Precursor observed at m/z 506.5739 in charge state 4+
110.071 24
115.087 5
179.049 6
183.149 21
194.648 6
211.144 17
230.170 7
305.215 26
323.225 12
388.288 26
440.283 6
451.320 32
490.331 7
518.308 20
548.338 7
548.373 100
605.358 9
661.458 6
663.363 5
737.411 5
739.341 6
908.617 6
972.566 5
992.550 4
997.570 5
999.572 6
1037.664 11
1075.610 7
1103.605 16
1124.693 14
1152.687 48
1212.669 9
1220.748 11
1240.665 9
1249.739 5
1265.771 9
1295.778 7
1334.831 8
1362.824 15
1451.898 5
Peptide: DK[TMTpro]DGK[TMTpro]PLLPK[TMTpro]
Probability: 0.99
Alternative assignments: none
Modifications: a TMTpro tag on K2, a TMTpro tag on K5 and a TMTpro tag on K10
Molecular formula: C74[13C]21H162N16[15N]6O24
Precursor error: +0.3 ppm
Share of listed intensity explained: 52%
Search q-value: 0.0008
Observed mass: 2022.266 Da
Order not shown by the fragments: D1-K2, G4-K5
Labelled peaks:
y2	548.373
b5	1152.687
y1	451.320
whole tag	305.215
b7	1362.824
a5	1124.693
internal K[TMTpro]DGK[TMTpro]	1037.664
internal K[TMTpro]DG	605.358
a7	1334.831
b2	548.338
y3	661.458
b3	663.363
b6	1249.739

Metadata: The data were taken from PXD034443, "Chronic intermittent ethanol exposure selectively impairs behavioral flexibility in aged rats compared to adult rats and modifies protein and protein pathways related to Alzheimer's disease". The sample was sourced from Rattus norvegicus. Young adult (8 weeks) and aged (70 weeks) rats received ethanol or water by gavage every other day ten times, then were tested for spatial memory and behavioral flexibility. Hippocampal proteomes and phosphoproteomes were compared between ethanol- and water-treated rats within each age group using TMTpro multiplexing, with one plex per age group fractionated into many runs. Experimental condition: material: hippocampus; time: young adult (8 weeks old at start); tmt mix: ethanol gavage and water gavage rats; fraction: 10. For digestion, trypsin was used. These spectra were measured on Q Exactive HF.